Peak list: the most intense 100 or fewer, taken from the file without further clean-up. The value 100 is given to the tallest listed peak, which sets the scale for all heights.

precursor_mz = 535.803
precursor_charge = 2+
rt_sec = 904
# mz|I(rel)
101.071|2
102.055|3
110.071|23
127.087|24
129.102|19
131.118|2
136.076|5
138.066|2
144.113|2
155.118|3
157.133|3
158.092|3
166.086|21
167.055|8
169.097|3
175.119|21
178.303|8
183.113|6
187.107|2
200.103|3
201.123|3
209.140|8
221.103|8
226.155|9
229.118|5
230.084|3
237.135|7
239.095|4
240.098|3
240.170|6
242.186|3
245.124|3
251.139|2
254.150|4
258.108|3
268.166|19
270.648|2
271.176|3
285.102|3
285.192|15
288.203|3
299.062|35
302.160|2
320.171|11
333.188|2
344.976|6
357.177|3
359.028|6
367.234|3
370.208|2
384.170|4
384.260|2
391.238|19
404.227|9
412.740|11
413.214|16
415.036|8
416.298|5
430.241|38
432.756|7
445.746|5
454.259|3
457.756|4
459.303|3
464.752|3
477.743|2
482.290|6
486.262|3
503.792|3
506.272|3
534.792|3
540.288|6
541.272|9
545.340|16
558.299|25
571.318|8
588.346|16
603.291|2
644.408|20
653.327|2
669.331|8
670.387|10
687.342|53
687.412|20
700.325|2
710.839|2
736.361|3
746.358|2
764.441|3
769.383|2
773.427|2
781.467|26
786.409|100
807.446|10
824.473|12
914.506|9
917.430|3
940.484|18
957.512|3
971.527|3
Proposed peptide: IK[+43.0058]VEQPASR
Assignment confidence: 60%
Alternative assignments: [+43.0058]-IKVEQPASR (prob. 30%)
Localization is not certain.
Source protein: Basement membrane-specific heparan sulfate proteoglycan core protein-like (O3P69_003489, A0AAW0UHW4) | Protein's organism: Scylla paramamosain
Marked peaks for the leading candidate: 175.119 is y1, 333.188 is y3, 430.241 is y4, 558.299 is y5, 687.342 is y6, 786.409 is y7, 957.512 is y8, 285.192 is b2, 384.260 is b3, 158.092 is y1-NH3, 245.124 is y2-NH3, 413.214 is y4-NH3, 540.288 is y5-H2O, 541.272 is y5-NH3, 270.648 is y5-H2O^2, 669.331 is y6-H2O, 769.383 is y7-NH3, 940.484 is y8-NH3, 268.166 is b2-NH3, 367.234 is b3-NH3, 357.177 is internal VEQ, 101.071 is Imm-Q, 102.055 is Imm-E

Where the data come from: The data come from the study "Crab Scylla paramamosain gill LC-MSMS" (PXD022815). organism=Scylla paramamosain. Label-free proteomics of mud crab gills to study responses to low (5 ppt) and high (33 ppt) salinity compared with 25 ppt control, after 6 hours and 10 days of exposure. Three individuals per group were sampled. Gill proteins extracted with 8 M urea and sonication, cleaned up, separated by SDS-PAGE in five fractions, in-gel trypsin digestion, fractions pooled; C18 nanoLC with 194 min gradient on Orbitrap Fusion Lumos, DDA HCD; MaxQuant LFQ. The peptides result from digestion with trypsin. Which instrument and fragmentation? Orbitrap Fusion Lumos and HCD.